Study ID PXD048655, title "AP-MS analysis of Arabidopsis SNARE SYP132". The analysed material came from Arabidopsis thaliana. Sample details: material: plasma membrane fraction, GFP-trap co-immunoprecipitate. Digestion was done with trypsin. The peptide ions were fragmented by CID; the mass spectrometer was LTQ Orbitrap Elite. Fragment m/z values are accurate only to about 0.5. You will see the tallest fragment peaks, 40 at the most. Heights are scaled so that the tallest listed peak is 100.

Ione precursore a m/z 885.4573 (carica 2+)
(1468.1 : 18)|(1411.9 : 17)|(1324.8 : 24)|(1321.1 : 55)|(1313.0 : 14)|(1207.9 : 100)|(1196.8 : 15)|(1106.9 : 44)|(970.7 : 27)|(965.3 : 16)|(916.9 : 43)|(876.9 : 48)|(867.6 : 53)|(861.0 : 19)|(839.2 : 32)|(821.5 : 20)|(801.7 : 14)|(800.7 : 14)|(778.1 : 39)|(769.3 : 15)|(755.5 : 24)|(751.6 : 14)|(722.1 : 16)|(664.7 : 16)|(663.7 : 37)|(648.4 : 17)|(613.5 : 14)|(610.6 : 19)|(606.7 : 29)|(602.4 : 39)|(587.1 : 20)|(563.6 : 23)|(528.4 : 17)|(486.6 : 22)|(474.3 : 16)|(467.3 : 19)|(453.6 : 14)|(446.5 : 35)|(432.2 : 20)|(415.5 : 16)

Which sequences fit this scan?
1) TNSFLTW(+3.99)DNLQSVLK (good, 90%)

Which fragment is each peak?
y4	446.5
y8	916.9
y9	1106.9
y10	1207.9
y11	1321.1
y12	1468.1
y13^2+	778.1
b5	563.6
b10	1196.8
b11	1324.8
b12	1411.9
y13-H2O^2+	769.3
precursor-H2O^2+	876.9

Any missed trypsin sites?
The peptide contains none.

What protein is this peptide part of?
Isocitrate dehydrogenase [NAD] catalytic subunit 6, mitochondrial (IDH6, Q8LG77), residues 88 to 102.

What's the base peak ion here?
Ion: y10. m/z: 1207.9. Corresponds to the last 10 residues (TWDNLQSVLK), charge 1+.

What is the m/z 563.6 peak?
m/z 563.6 represents b5, namely the first 5 residues (TNSFL), charge 1+.